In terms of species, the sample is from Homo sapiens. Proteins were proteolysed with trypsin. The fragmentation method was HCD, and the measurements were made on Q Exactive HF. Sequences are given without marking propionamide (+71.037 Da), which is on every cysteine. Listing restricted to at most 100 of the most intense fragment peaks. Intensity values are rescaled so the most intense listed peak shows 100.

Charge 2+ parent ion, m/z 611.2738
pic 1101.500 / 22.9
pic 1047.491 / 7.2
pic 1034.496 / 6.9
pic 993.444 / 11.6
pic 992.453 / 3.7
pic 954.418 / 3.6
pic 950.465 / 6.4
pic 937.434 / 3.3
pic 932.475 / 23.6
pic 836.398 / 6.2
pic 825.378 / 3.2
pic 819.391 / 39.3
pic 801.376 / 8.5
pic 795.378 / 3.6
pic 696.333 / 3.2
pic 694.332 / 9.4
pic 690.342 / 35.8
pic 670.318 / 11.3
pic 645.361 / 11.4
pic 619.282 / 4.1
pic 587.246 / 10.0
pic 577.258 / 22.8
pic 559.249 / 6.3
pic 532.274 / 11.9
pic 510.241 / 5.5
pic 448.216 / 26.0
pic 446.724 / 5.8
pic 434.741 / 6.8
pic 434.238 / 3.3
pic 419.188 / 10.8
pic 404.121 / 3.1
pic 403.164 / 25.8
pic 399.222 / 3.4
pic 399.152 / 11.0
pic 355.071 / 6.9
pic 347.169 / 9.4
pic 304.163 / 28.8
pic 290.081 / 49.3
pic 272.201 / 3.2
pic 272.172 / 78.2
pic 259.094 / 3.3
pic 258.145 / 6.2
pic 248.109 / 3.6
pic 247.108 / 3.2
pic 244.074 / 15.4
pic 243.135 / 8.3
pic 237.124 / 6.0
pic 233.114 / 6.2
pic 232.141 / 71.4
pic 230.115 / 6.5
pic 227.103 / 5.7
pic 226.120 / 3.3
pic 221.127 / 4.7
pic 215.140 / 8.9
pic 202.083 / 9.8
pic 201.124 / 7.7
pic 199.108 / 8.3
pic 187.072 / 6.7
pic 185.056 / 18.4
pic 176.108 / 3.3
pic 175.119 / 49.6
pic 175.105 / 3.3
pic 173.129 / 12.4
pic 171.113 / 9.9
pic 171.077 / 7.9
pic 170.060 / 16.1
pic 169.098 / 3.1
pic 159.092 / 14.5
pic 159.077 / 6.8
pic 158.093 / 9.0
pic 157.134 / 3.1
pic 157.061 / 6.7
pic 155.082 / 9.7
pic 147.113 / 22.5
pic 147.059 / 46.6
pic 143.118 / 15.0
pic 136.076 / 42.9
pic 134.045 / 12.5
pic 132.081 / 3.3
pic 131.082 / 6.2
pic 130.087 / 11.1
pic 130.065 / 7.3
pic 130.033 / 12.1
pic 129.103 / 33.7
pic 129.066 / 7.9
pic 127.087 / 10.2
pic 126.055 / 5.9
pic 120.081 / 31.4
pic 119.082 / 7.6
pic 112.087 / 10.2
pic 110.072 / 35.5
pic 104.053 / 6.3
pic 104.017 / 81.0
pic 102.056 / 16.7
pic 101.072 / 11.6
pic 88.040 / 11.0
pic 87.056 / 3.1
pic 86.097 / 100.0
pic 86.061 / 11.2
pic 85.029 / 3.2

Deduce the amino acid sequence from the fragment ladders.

From precursor m/z 611.2738 and charge 2+, the neutral mass comes to 1220.533 Da.

From a start of water plus a proton (19.018), the y ions read from the C-terminal end:
y1 175.119: +156.101 = R
y2 232.141: +57.022 = G
y3 347.169: +115.028 = a gap consistent with D
y4 448.216: +101.047 = T
y5 577.258: +129.042 = E
y6 690.342: +113.084 = L/I
y7 819.391: +129.049 = E
y8 932.475: +113.084 = L/I
y9 1047.491: +115.016 = D
Spacing between the final y ion and MH+: 174.05 = C(+71.04)

b series read N-terminus first; origin at a proton (1.007):
b2 290.081: +289.074 = a gap that fits C(+71.04) + D (order open)
b3 403.164: +113.083 = L/I

Partial sequence: CDLELET{115.028}GR. L stands for leucine or isoleucine, which have the same mass.

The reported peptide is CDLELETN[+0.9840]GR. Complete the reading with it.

115.028: N[+0.9840], 115.027 by calculation
Calculated mass 1220.534 Da; observed 1220.533 Da.

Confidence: very high
Assignments: 175.119 -> y1 | 232.141 -> y2 | 347.169 -> y3 | 448.216 -> y4 | 577.258 -> y5 | 690.342 -> y6 | 819.391 -> y7 | 932.475 -> y8 | 1047.491 -> y9 | 290.081 -> b2 | 403.164 -> b3 | 158.093 -> y1-NH3 | 559.249 -> y5-H2O | 801.376 -> y7-H2O | 147.059 -> a1 | 86.097 -> imm(L/I) | 88.040 -> imm(D) | 102.056 -> imm(E) | 112.087 -> imm(R-NH3)